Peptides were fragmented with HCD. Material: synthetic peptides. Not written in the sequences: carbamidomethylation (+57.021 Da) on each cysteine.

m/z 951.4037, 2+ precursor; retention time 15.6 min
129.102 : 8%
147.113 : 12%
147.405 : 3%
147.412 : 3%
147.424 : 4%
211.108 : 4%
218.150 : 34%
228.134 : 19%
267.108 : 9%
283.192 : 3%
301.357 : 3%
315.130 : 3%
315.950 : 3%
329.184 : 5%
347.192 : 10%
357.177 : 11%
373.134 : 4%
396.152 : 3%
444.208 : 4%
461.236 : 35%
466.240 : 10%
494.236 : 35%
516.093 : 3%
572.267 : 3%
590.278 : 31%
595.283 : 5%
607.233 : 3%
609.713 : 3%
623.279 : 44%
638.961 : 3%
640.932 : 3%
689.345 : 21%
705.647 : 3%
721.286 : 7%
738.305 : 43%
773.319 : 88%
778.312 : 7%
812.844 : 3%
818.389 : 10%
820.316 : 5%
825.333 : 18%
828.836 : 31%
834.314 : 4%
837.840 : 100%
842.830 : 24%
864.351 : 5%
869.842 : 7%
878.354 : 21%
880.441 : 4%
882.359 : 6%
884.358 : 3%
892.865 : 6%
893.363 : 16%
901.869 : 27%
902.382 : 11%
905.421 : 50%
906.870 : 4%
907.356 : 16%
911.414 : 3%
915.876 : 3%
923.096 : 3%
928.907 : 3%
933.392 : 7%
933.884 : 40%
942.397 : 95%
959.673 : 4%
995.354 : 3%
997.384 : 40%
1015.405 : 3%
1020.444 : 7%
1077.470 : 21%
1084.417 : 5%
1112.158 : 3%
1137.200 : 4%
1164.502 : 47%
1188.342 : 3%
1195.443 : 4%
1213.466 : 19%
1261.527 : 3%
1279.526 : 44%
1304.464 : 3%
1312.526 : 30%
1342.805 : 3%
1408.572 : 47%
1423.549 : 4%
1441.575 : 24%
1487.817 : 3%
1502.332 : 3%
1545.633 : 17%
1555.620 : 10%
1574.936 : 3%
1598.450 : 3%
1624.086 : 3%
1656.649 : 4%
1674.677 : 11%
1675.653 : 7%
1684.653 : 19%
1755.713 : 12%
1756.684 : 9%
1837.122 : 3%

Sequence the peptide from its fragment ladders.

The 2+ precursor ion, m/z 951.4037, has neutral mass 1900.793 Da.

The y series goes from the C-terminus, and its starting value is water plus a proton (19.018):
y1 147.113: +128.095 = K
y2 218.150: +71.037 = A
y3 347.192: +129.042 = E
y4 461.236: +114.044 = N
y5 590.278: +129.042 = E
y6 689.345: +99.067 = V
y7 818.389: +129.044 = E
y8 905.421: +87.032 = S
y9 1020.444: +115.023 = D
y10 1077.470: +57.026 = G
y11 1164.502: +87.032 = S
y12 1279.526: +115.024 = D
y13 1408.572: +129.046 = E
y14 1545.633: +137.061 = H
y15 1674.677: +129.044 = E
Last y -> MH+ (whole peptide): 227.12 = a gap (could be A + R, or L/I + N, or Q + V, in either order)

Reading from the N-terminal end, the b series starts at a proton (1.007):
b2 228.134: +227.127 = a gap (could be A + R, or L/I + N, or Q + V, in either order)
b3 357.177: +129.043 = E
b4 494.236: +137.059 = H
b5 623.279: +129.043 = E
b6 738.305: +115.026 = D
b7 825.333: +87.028 = S
b8 882.359: +57.026 = G
b9 997.384: +115.025 = D
b10 1084.417: +87.033 = S
b11 1213.466: +129.049 = E
b12 1312.526: +99.060 = V
b13 1441.575: +129.049 = E
b14 1555.620: +114.045 = N
b15 1684.653: +129.033 = E
Gap between the last b ion and the whole peptide (MH+, less water): 199.14 = a gap (could be A + K, in either order)

From these steps alone: <gap 227.127>EHEDSGDSEVENEAK.

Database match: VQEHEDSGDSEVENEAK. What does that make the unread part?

227.127 Da is VQ, whose residues add up to 227.127.
Its calculated mass is 1900.792 Da, and the precursor gives 1900.793.

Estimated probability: 99%
Fragment annotation:
y15(2+)	837.840
prec-18(2+)	942.397
y14(2+)	773.319
y8	905.421
y11	1164.502
y13	1408.572
b5	623.279
y12	1279.526
b6	738.305
b9	997.384
b4	494.236
y4	461.236
y2	218.150
y5	590.278
y15-18(2+)	828.836
b12	1312.526
y16(2+)	901.869
b13	1441.575
b15(2+)	842.830
y6	689.345
b16(2+)	878.354
y10	1077.470
b2	228.134
b11	1213.466
b15	1684.653
b7	825.333
y14	1545.633
y16-17(2+)	893.363
y1	147.113
b3	357.177
y15	1674.677
b14	1555.620
y7	818.389
a4	466.240
y3	347.192
internal EH	267.108
y1-18	129.102
b14(2+)	778.312
y9	1020.444
b13(2+)	721.286
b16-17(2+)	869.842
b8	882.359
y16-18(2+)	892.865
a5	595.283
b10	1084.417
b8-18	864.351
a3	329.184
internal ENE	373.134
b11-18	1195.443
b15-17(2+)	834.314
y4-17	444.208
y15-18	1656.649
b13-18	1423.549
b2-17	211.108
b11(2+)	607.233
internal NEA	315.130
y5-18	572.267
y12-18	1261.527
internal EHE	396.152